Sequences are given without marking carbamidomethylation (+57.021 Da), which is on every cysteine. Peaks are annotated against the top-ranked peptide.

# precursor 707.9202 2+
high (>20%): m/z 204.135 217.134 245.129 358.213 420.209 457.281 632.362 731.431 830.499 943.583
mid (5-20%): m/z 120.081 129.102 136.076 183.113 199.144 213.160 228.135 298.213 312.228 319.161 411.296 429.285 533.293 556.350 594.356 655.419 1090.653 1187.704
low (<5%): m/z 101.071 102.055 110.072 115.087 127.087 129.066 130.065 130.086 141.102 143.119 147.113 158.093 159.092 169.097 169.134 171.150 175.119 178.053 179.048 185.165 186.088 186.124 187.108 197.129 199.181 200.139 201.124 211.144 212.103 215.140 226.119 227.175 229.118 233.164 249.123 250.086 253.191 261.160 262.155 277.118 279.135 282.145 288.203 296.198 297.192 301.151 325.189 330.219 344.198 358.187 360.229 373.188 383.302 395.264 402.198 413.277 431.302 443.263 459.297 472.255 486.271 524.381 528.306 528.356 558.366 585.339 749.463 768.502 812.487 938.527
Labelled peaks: y1 147.11; y2 204.14; y3 319.16; y4 420.21; y5 533.29; y6 632.36; y7 731.43; y8 830.50; y9 943.58; y10 1090.65; y11 1187.70; y11++ 594.36; b2 129.07; b3 228.14; b4 325.19; b5 472.26; b6 585.34; y1-H2O 129.10; y1-NH3 130.09; y2-H2O 186.12; y2-NH3 187.11; y3-H2O 301.15; y4-H2O 402.20; y8-H2O 812.49; a2 101.07; a3 200.14; a4 297.19; int(VP-CO) 169.13; int(VV-CO) 171.15; int(IV-CO) 185.17; int(VP) 197.13; int(VV) 199.14; int(IV) 213.16; int(IT) 215.14; int(PF-CO) 217.13; int(FI-CO) 233.16; int(PF) 245.13; int(FI) 261.16; int(VVV) 298.21; int(IVV) 312.23; int(VPF) 344.20; int(PFI) 358.21; int(FIV) 360.23; int(IVVV) 411.30; int(VVIT) 413.28; int(VPFI) 457.28; int(FIVV) 459.30; int(PFIVV) 556.35; int(PFIVVV) 655.42; immonium F 120.08
Best match: AGVPFIVVVITDGK (very high)
Modifications: none; Elemental formula: C67H111N15O18; Monoisotopic mass: 1413.8232 Da; Mass error: +1.9 ppm; Cleavages seen: 12 of 13; Neutral mass: 1413.826 Da; Order not fixed by the main ion series: A1-G2

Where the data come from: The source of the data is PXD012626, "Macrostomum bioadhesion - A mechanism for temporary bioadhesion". Sample species: Macrostomum lignano. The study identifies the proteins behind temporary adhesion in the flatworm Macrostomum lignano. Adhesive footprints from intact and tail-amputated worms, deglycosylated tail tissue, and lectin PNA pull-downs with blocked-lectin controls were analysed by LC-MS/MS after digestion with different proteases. Footprint, tail tissue or PNA pull-down proteins reduced (DTT), alkylated (iodoacetamide), digested with trypsin, chymotrypsin, V8, LysC or LysN, ZipTip C18 cleanup; nano-HPLC C18 column coupled to Q Exactive. Experimental condition: strain: DV1; material: tail tissue; extract: deglycosylated. Digestion of the proteins employed trypsin. Instrument: Q Exactive, HCD.